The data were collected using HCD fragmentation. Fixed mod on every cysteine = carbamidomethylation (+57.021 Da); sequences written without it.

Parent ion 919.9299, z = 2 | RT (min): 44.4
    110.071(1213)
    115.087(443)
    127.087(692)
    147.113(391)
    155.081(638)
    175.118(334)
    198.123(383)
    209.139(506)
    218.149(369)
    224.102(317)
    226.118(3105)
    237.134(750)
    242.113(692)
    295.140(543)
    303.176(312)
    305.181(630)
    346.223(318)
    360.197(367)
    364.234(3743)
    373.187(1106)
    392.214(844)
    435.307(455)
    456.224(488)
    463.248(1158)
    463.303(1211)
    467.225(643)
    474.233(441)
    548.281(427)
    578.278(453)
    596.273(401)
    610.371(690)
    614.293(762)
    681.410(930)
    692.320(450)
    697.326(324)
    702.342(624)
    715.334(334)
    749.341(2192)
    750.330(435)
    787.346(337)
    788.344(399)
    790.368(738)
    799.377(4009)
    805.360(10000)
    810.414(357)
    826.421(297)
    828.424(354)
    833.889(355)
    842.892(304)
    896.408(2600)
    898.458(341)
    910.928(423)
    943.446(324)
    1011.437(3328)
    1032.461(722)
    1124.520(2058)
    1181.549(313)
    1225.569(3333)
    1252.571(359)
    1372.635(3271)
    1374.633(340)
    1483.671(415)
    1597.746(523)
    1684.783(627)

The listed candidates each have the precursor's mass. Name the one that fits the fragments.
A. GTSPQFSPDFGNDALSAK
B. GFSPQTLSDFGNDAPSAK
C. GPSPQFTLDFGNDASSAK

GPSPQFTLDFGNDASSAK, listed as C.

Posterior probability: 99%
Matched peaks: 147.11 (y1) | 218.15 (y2) | 305.18 (y3) | 392.21 (y4) | 463.25 (y5) | 578.28 (y6) | 692.32 (y7) | 749.34 (y8) | 896.41 (y9) | 1011.44 (y10) | 1124.52 (y11) | 1225.57 (y12) | 1372.64 (y13) | 1597.75 (y15) | 799.38 (y15(2+)) | 1684.78 (y16) | 842.89 (y16(2+)) | 155.08 (b2) | 242.11 (b3) | 467.23 (b5) | 614.29 (b6) | 715.33 (b7) | 828.42 (b8) | 943.45 (b9) | 1483.67 (y14-NH3) | 790.37 (y15-H2O(2+)) | 833.89 (y16-H2O(2+)) | 224.10 (b3-H2O) | 697.33 (b7-H2O) | 810.41 (b8-H2O) | 127.09 (a2) | 910.93 (p-H2O(2+)) | 198.12 (internal PQ-CO) | 226.12 (internal PQ) | 373.19 (internal PQF) | 474.23 (internal PQFT) | 702.34 (internal PQFTLD)